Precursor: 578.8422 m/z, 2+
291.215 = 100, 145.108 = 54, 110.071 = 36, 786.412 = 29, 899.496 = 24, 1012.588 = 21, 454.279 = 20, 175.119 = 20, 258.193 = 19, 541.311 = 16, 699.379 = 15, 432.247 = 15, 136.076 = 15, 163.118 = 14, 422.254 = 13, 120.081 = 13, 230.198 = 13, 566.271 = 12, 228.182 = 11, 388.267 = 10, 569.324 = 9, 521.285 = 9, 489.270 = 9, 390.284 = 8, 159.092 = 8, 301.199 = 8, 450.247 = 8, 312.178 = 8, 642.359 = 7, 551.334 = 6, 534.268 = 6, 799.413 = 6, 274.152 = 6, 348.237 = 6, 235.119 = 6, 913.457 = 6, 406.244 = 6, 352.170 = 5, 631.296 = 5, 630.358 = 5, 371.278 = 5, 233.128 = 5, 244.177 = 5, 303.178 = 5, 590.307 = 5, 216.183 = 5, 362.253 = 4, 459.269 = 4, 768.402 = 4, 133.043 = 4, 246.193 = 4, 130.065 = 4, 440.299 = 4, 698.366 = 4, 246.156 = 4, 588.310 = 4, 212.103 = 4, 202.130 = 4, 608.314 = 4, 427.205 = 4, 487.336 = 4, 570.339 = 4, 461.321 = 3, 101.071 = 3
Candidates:
  (+144.10)-LLSGTSYK(+144.10)	99%
Formula: C47[13C]6H89N11[15N]2O15
Error: -3.9 ppm
Bond coverage: 7 of 7
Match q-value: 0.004
Source protein: Trifunctional enzyme subunit beta, mitochondrial (Hadhb, Q99JY0)
Location: 66-73
Termini: one end was not made by the enzyme
Order not shown by the fragments: none
Peak annotations: [(136.076, "immonium Y"), (145.108, "tag ion"), (230.198, "a1"), (258.193, "b1"), (291.215, "y1"), (371.278, "b2"), (440.299, "b3-H2O"), (450.247, "y7^2"), (454.279, "y2"), (541.311, "y3"), (642.359, "y4"), (699.379, "y5"), (768.402, "y6-H2O"), (786.412, "y6"), (899.496, "y7")]

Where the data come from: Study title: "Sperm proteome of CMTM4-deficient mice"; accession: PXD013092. organism=Mus musculus. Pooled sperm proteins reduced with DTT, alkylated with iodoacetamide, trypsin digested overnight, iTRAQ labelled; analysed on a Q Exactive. The proteins had been digested by trypsin. Mass spectrometer: Q Exactive.